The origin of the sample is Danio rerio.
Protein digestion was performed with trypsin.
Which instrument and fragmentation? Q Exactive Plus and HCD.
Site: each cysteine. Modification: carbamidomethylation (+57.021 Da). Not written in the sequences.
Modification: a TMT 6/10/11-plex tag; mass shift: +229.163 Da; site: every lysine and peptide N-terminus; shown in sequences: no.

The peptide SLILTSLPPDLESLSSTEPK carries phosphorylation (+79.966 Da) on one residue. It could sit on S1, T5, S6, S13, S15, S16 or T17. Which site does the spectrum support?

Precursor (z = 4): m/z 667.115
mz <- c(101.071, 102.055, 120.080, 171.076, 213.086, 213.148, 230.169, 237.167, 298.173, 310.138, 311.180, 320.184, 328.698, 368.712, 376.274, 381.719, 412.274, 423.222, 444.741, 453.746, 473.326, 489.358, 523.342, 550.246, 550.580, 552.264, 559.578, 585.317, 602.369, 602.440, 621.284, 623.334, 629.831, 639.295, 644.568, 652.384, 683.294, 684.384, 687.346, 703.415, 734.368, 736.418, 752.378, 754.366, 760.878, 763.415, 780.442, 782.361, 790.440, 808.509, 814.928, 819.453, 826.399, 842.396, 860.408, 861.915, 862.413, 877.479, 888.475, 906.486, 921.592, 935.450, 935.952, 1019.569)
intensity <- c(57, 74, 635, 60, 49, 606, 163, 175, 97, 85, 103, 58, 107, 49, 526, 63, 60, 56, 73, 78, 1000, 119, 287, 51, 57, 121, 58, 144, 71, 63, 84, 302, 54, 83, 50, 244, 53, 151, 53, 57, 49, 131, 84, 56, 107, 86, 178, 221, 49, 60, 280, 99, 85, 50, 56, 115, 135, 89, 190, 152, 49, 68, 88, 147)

On the basis of b3 at 623.334 and b4 at 736.418, the site that fits is S1, not T5. b3 at 623.334 and b4 at 736.418 can be matched with the modification on S1, but not with it on S6. Judged by b3 at 623.334, b4 at 736.418 and y13²⁺ at 814.928, the fit is to S1 and not to S13. Result: site S1, S[Phospho]LILTSLPPDLESLSSTEPK.

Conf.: near certain, 99%
Labelled peaks: imm. E = 102.055, tag ion = 230.169, y2²⁺ = 237.167, int SLP = 298.173, int PPD = 310.138, y1 = 376.274, b2-H3PO4 = 412.274, int LPPD = 423.222, y2 = 473.326, int PPDLE = 552.264, y3 = 602.369, b3 = 623.334, int PPDLES = 639.295, y4 = 703.415, b4 = 736.418, y5 = 790.440, y13²⁺ = 814.928, b5-H2O = 819.453, y6 = 877.479, b6-H2O = 906.486, b7-H2O = 1019.569